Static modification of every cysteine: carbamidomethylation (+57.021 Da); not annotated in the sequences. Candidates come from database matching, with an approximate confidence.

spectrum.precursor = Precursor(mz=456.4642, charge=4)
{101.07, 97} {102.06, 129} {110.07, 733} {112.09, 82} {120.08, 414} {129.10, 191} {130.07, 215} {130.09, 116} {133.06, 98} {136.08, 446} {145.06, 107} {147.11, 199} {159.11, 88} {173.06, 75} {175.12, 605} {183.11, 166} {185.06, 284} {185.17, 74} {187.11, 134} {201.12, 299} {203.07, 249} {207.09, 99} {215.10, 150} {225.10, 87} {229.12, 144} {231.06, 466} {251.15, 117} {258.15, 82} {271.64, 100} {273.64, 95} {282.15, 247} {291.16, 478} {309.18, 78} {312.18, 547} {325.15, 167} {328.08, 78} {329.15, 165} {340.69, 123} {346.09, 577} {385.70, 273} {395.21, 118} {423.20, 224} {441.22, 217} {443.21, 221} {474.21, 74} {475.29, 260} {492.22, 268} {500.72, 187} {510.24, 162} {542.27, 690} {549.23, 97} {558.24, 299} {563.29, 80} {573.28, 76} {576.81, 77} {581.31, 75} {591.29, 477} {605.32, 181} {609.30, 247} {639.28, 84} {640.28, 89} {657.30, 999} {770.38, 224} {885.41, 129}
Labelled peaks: 657.30 y5 | 110.07 immonium H | 542.27 y4 | 175.12 y1 | 346.09 internal-DDD | 312.18 y2 | 591.29 b6-18 | 231.06 internal-DD | 558.24 y9^2 | 201.12 internal-DL-28 | 385.70 y6^2 | 492.22 b5-18 | 203.07 internal-DD-28 | 609.30 b6 | 423.20 b4 | 770.38 y6 | 443.21 y7^2 | 441.22 y3 | 500.72 y8^2 | 329.15 y5^2 | 510.24 b5 | 215.10 internal-VD | 229.12 internal-DL | 187.11 internal-SV | 885.41 y7 | 102.06 immonium E | 395.21 a4 | 251.15 internal-LH | 145.06 a2 | 271.64 y4^2 | 207.09 internal-HS-18 | 549.23 y9-18^2 | 159.11 internal-SV-28 | 225.10 internal-HS | 639.28 y5-18 | 112.09 immonium R-17 | 258.15 a3 | 173.06 b2 | 581.31 a6
Peptide: N(deam)GLHSVVDDDLDTEHR
Confidence in the match: almost certain
Theoretical neutral mass: 1821.8129 Da; Precursor mass error: +8.1 ppm; Bonds covered: 13 of 15; Source protein: Extracellular serine/threonine protein kinase FAM20C (FAM20C, Q8IXL6); Residues: 564-579; Neutral mass: 1821.828 Da; Order taken from the database: N1-G2, L3-H4

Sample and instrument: Sample species: Homo sapiens. Recorded for this sample: method: Q Exactive, LC-MS/MS. Protease used: trypsin. Fragmentation used: HCD.